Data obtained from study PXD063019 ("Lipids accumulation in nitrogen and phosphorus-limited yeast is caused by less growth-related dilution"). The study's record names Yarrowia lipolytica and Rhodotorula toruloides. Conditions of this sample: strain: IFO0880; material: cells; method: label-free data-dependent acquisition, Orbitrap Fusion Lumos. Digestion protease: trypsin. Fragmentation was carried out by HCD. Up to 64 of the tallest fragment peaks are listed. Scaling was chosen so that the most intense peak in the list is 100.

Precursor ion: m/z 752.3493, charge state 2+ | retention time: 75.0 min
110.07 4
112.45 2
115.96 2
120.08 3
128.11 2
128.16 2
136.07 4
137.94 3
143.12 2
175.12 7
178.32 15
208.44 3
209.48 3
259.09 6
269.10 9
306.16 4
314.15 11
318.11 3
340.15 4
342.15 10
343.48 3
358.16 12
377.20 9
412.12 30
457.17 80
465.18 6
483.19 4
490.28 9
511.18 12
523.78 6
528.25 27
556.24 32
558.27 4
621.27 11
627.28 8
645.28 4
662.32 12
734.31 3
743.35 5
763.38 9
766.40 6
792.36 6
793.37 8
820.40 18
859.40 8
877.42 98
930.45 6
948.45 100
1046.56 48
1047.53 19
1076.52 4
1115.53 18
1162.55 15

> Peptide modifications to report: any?
Yes, modified as follows: N-ethylmaleimide on C1.

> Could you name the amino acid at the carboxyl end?
Residue: arginine (R).

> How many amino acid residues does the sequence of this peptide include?
The peptide has 14 residues.

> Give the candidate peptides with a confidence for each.
C(+125.05)LDVAGGTGDIAMR (secure)

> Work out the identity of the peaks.
175.12 (y1) | 306.16 (y2) | 377.20 (y3) | 490.28 (y4) | 662.32 (y6) | 763.38 (y7) | 820.40 (y8) | 877.42 (y9) | 948.45 (y10) | 1047.53 (y11) | 1162.55 (y12) | 342.15 (b2) | 457.17 (b3) | 556.24 (b4) | 627.28 (b5) | 859.40 (y9-H2O) | 930.45 (y10-H2O) | 314.15 (a2) | 528.25 (a4) | 743.35 (prec-H2O 2+)

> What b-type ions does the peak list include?
b2, b3, b4 and b5.

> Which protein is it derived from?
2-methoxy-6-polyprenyl-1,4-benzoquinol methylase, mitochondrial (COQ5, A0A061B129, Rhodotorula toruloides), residues 130 to 143 (not unique: other genes encoding it, 1).

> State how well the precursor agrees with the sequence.
The computed m/z is 752.3502; the error is therefore -1.1 ppm.